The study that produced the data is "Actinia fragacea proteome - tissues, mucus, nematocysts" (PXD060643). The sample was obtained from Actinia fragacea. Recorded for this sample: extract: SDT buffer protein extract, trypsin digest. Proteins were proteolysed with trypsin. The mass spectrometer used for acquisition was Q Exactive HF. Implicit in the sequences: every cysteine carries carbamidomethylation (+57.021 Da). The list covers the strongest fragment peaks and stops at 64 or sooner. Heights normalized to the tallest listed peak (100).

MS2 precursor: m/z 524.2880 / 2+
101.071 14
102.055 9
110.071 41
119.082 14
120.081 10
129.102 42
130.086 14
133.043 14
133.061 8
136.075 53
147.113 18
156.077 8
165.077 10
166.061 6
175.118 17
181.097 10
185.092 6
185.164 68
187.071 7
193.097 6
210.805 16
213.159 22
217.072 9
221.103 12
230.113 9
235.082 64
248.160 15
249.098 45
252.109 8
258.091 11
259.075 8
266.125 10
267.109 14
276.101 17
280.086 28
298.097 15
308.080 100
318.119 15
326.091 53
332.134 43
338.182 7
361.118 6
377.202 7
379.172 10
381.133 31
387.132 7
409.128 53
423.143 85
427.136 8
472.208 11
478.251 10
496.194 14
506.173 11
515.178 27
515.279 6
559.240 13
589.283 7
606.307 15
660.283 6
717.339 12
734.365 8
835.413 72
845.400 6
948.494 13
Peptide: VLTQQTETK (0.99)
Modifications: none
Theoretical neutral mass: 1046.5608 Da
Intensity explained: 26%
From protein: THO complex subunit 7 homolog (LOC116305823, A0A6P8IX36)
Location: 128-136
Precursor neutral mass: 1046.561 Da
Residues the ladder does not order: none
Marked peaks: 101.071 imm Q | 102.055 imm E | 129.102 y1-H2O | 130.086 y1-NH3 | 147.113 y1 | 185.164 a2 | 213.159 b2 | 248.160 y2 | 377.202 y3 | 478.251 y4 | 515.279 parent-H2O^2 | 589.283 y5-NH3 | 606.307 y5 | 717.339 y6-NH3 | 734.365 y6 | 835.413 y7 | 948.494 y8